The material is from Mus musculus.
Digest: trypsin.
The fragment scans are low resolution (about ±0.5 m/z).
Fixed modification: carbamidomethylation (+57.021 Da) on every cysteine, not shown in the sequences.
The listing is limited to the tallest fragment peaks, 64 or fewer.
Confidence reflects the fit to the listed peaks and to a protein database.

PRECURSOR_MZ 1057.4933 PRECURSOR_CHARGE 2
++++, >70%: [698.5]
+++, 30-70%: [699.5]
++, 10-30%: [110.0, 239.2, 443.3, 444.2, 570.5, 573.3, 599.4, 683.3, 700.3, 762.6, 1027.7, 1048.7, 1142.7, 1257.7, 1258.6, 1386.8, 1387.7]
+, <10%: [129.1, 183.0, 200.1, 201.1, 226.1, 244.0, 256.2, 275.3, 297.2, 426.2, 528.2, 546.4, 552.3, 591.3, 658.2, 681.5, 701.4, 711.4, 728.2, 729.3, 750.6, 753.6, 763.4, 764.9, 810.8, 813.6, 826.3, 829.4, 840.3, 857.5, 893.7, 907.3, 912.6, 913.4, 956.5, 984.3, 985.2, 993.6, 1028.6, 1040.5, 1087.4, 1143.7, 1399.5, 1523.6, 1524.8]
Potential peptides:
1. EAENFHEDDDVDVRPAKK, 99%
Modified residues: none | Monoisotopic mass: 2112.9712 Da | Error: +0.4 ppm | Share of listed intensity explained: 64% | Bonds covered: 13 of 17 | Organism: Mus musculus | Neutral mass: 2112.972 Da
Fragment assignments: 110.0 = imm(H) | 129.1 = y1-H2O | 183.0 = b2-H2O | 201.1 = b2 | 275.3 = y2 | 426.2 = b4-H2O | 443.3 = y4 | 444.2 = b4 | 573.3 = b5-H2O | 591.3 = b5 | 599.4 = y5 | 681.5 = y6-NH3 | 698.5 = y6 | 699.5 = y6 isotope | 711.4 = b6-NH3 | 728.2 = b6 | 753.6 = y13-H2O 2+ | 762.6 = y13 2+ | 813.6 = y7 | 829.4 = a7 | 840.3 = b7-NH3 | 857.5 = b7 | 912.6 = y8 | 1027.7 = y9 | 1028.6 = y9 isotope | 1048.7 = precursor-H2O 2+ | 1087.4 = b9 | 1142.7 = y10 | 1143.7 = y10 isotope | 1257.7 = y11 | 1258.6 = y11 isotope | 1386.8 = y12 | 1399.5 = b12-NH3